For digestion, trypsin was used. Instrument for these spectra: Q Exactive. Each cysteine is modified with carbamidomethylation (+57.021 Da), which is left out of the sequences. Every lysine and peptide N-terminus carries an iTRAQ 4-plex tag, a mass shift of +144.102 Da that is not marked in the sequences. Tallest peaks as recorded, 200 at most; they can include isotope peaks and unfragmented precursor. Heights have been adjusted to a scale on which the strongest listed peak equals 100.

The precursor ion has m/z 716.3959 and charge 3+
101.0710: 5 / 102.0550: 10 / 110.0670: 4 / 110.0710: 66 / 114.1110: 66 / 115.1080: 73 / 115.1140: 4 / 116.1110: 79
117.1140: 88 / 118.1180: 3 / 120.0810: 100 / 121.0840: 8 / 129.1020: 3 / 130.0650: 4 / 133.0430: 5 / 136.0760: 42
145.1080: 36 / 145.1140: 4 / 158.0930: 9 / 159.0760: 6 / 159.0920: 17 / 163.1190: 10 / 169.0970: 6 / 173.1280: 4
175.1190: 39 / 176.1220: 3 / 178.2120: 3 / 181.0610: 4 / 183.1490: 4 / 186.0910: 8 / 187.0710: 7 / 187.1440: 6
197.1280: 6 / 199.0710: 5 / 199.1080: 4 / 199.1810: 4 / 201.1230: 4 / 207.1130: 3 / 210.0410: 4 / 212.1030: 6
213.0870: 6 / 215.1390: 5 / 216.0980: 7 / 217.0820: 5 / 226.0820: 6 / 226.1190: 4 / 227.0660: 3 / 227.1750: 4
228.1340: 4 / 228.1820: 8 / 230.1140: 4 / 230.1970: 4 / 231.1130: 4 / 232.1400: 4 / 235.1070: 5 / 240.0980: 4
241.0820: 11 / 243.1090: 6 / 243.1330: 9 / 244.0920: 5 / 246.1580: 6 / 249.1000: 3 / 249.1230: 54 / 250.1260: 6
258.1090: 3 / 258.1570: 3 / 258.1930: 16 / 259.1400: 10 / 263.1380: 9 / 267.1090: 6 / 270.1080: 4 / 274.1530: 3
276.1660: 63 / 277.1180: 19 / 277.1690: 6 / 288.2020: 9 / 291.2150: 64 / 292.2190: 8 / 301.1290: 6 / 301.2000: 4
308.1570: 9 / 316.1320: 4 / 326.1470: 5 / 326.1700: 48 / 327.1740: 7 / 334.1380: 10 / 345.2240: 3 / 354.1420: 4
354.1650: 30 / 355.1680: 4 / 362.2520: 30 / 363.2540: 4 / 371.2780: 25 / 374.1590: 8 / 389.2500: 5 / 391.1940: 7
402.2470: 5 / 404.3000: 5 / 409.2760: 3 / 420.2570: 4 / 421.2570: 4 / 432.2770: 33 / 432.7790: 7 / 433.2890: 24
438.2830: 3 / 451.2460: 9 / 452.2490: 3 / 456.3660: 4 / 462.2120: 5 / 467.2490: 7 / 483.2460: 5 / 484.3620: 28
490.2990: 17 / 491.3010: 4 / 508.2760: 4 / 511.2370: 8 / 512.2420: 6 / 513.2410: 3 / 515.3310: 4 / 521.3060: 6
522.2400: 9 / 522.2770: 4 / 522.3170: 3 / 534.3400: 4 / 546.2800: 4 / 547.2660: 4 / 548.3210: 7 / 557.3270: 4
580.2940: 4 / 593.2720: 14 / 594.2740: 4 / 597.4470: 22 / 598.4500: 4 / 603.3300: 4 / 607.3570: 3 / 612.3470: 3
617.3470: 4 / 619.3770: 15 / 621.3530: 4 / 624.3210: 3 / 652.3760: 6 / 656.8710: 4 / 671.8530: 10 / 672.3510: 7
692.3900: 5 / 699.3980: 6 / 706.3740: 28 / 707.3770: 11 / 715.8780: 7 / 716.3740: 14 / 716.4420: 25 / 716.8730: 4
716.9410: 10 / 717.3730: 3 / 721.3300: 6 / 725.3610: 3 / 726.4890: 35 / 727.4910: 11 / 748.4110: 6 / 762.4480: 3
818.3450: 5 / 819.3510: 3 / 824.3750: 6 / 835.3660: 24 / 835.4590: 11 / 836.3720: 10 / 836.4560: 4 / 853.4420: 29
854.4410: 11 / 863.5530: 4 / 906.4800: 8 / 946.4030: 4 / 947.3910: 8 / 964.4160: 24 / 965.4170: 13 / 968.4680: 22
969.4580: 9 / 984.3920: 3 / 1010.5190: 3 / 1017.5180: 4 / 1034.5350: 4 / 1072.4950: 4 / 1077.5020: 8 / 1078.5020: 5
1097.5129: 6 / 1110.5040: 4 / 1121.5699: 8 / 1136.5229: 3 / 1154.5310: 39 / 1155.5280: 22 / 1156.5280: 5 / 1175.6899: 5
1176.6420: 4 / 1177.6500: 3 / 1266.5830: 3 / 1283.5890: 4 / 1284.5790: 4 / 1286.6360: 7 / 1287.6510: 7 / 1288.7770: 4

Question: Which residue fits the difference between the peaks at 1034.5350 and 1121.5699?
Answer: Here the gap is 87.0349, a match for serine (S) with its residue mass of 87.0320.

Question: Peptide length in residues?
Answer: 16 residues in total.

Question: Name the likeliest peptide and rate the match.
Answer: LIILEHYSQASEWAAK
Estimated probability: 0.99

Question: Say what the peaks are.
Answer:
101.0710	imm. Q
102.0550	imm. E
110.0710	imm. H
114.1110	tag reporter
115.1080	tag reporter
115.1140	tag reporter
116.1110	tag reporter
117.1140	tag reporter
118.1180	tag reporter isotope
136.0760	imm. Y
145.1080	intact tag
159.0920	imm. W
230.1970	a1
258.1930	b1
291.2150	y1
292.2190	y1 isotope
345.2240	y2-NH3
362.2520	y2
363.2540	y2 isotope
371.2780	b2
432.2770	b6++
432.7790	b6++ isotope
433.2890	y3
456.3660	a3
484.3620	b3
548.3210	b8-H2O++
557.3270	b8++
597.4470	b4
598.4500	b4 isotope
612.3470	b9-H2O++
621.3530	b9++
656.8710	b10++
726.4890	b5
727.4910	b5 isotope
748.4110	y5
863.5530	b6
906.4800	y7
1017.5180	y8-NH3
1034.5350	y8
1121.5699	y9

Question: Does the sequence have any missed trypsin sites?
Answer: Missed cleavages: none.

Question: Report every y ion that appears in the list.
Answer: y1, y2, y3, y5, y7, y8 and y9.

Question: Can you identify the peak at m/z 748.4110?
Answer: Peak m/z 748.4110 -> y5: the last 5 residues (EWAAK), charge 1+.